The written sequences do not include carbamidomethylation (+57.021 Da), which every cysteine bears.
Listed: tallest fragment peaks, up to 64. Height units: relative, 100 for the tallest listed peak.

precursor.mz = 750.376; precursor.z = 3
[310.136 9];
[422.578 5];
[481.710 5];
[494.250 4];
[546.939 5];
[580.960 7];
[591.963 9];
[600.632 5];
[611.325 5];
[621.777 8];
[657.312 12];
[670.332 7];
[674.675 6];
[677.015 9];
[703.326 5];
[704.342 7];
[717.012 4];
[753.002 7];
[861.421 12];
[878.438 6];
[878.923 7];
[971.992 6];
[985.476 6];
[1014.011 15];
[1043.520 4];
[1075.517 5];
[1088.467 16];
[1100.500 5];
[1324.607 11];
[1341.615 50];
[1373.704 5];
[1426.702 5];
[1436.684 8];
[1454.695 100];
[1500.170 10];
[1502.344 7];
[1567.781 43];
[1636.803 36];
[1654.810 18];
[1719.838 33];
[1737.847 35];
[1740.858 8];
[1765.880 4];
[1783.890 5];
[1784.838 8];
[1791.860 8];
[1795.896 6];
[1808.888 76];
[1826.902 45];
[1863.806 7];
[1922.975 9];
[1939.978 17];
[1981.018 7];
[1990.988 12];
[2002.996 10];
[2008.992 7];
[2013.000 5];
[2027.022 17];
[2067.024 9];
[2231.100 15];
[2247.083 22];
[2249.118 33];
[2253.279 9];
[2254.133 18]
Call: ELHWHPQCPGVLISTALSGF
P(correct): 0.99
PTMs: only the fixed ones; Formula: C103H153N27O28S; Calculated monoisotopic mass: 2248.1099 Da; Matched intensity: 61%; Backbone bonds with an ion: 11 of 19; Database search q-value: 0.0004; Source protein: Glutamate-rich WD repeat-containing protein 1 (Grwd1, Q810D6); Neutral mass: 2248.106 Da; Cleavage: one end was not made by the enzyme
Fragment annotation:
[310.136 9] (y3);
[422.578 5] (n/a);
[481.710 5] (n/a);
[494.250 4] (n/a);
[546.939 5] (n/a);
[580.960 7] (n/a);
[591.963 9] (n/a);
[600.632 5] (n/a);
[611.325 5] (n/a);
[621.777 8] (b10^2+);
[657.312 12] (n/a);
[670.332 7] (n/a);
[674.675 6] (n/a);
[677.015 9] (n/a);
[703.326 5] (b5);
[704.342 7] (n/a);
[717.012 4] (n/a);
[753.002 7] (n/a);
[861.421 12] (n/a);
[878.438 6] (b15^2+);
[878.923 7] (n/a);
[971.992 6] (n/a);
[985.476 6] (n/a);
[1014.011 15] (b18^2+);
[1043.520 4] (n/a);
[1075.517 5] (n/a);
[1088.467 16] (b8);
[1100.500 5] (n/a);
[1324.607 11] (n/a);
[1341.615 50] (b11);
[1373.704 5] (n/a);
[1426.702 5] (a12);
[1436.684 8] (b12-H2O);
[1454.695 100] (b12);
[1500.170 10] (n/a);
[1502.344 7] (n/a);
[1567.781 43] (b13);
[1636.803 36] (b14-H2O);
[1654.810 18] (b14);
[1719.838 33] (n/a);
[1737.847 35] (b15-H2O);
[1740.858 8] (n/a);
[1765.880 4] (n/a);
[1783.890 5] (n/a);
[1784.838 8] (n/a);
[1791.860 8] (n/a);
[1795.896 6] (n/a);
[1808.888 76] (b16-H2O);
[1826.902 45] (b16);
[1863.806 7] (n/a);
[1922.975 9] (b17-NH3);
[1939.978 17] (b17);
[1981.018 7] (n/a);
[1990.988 12] (n/a);
[2002.996 10] (n/a);
[2008.992 7] (b18-H2O);
[2013.000 5] (n/a);
[2027.022 17] (b18);
[2067.024 9] (b19-NH3);
[2231.100 15] (n/a);
[2247.083 22] (n/a);
[2249.118 33] (p);
[2253.279 9] (n/a);
[2254.133 18] (n/a)

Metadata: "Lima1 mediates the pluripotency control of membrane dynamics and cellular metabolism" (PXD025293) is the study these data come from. Species of origin: Mus musculus. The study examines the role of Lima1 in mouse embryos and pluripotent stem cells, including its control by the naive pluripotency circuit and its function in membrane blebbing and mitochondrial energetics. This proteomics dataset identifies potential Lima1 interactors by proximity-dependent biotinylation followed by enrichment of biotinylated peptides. The digesting enzyme was trypsin. The spectra were recorded on timsTOF Pro. Fragment m/z values are singly charged equivalents where a charge could be assigned, and as recorded otherwise.